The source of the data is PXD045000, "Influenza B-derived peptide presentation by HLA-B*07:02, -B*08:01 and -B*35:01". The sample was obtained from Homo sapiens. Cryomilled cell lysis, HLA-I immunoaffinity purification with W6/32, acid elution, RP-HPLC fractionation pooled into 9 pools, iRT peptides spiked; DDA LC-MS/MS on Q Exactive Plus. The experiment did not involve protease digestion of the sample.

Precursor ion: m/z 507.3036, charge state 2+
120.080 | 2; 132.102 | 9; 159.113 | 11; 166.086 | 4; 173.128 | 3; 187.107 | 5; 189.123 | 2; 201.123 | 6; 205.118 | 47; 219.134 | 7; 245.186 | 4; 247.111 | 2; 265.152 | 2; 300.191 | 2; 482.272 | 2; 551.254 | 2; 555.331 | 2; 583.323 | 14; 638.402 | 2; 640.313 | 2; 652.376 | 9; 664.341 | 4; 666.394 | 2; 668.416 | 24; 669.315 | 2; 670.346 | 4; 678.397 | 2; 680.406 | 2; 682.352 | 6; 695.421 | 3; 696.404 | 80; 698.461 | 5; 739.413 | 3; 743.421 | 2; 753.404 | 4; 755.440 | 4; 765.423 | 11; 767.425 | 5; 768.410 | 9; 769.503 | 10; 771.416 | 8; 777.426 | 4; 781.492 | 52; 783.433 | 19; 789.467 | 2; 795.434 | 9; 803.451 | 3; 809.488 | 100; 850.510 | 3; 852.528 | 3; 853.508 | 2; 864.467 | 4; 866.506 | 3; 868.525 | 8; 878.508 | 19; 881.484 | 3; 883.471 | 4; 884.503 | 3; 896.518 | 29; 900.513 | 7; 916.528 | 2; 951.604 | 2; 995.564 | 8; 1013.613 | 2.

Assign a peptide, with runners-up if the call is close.
1. LPRDTLLSV: 0.99

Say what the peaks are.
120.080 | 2 [n/a]; 132.102 | 9 [n/a]; 159.113 | 11 [n/a]; 166.086 | 4 [n/a]; 173.128 | 3 [internal-LS-CO]; 187.107 | 5 [y_2-H2O+]; 189.123 | 2 [n/a]; 201.123 | 6 [internal-LS]; 205.118 | 47 [y_2+]; 219.134 | 7 [n/a]; 245.186 | 4 [n/a]; 247.111 | 2 [n/a]; 265.152 | 2 [n/a]; 300.191 | 2 [y_3-H2O+]; 482.272 | 2 [b_4+]; 551.254 | 2 [n/a]; 555.331 | 2 [n/a]; 583.323 | 14 [b_5+]; 638.402 | 2 [n/a]; 640.313 | 2 [n/a]; 652.376 | 9 [n/a]; 664.341 | 4 [n/a]; 666.394 | 2 [n/a]; 668.416 | 24 [n/a]; 669.315 | 2 [n/a]; 670.346 | 4 [n/a]; 678.397 | 2 [b_6-H2O+]; 680.406 | 2 [n/a]; 682.352 | 6 [n/a]; 695.421 | 3 [n/a]; 696.404 | 80 [b_6+]; 698.461 | 5 [n/a]; 739.413 | 3 [n/a]; 743.421 | 2 [n/a]; 753.404 | 4 [n/a]; 755.440 | 4 [n/a]; 765.423 | 11 [n/a]; 767.425 | 5 [n/a]; 768.410 | 9 [n/a]; 769.503 | 10 [n/a]; 771.416 | 8 [n/a]; 777.426 | 4 [n/a]; 781.492 | 52 [a_7+]; 783.433 | 19 [n/a]; 789.467 | 2 [n/a]; 795.434 | 9 [n/a]; 803.451 | 3 [n/a]; 809.488 | 100 [b_7+]; 850.510 | 3 [n/a]; 852.528 | 3 [n/a]; 853.508 | 2 [n/a]; 864.467 | 4 [n/a]; 866.506 | 3 [n/a]; 868.525 | 8 [a_8+]; 878.508 | 19 [b_8-H2O+]; 881.484 | 3 [n/a]; 883.471 | 4 [n/a]; 884.503 | 3 [n/a]; 896.518 | 29 [b_8+]; 900.513 | 7 [y_8+]; 916.528 | 2 [n/a]; 951.604 | 2 [n/a]; 995.564 | 8 [n/a]; 1013.613 | 2 [n/a].

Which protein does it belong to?
Cap-specific mRNA (nucleoside-2'-O-)-methyltransferase 1 (CMTR1, Q8N1G2), residues 631 to 639.

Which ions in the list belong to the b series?
b4, b5, b6, b7 and b8.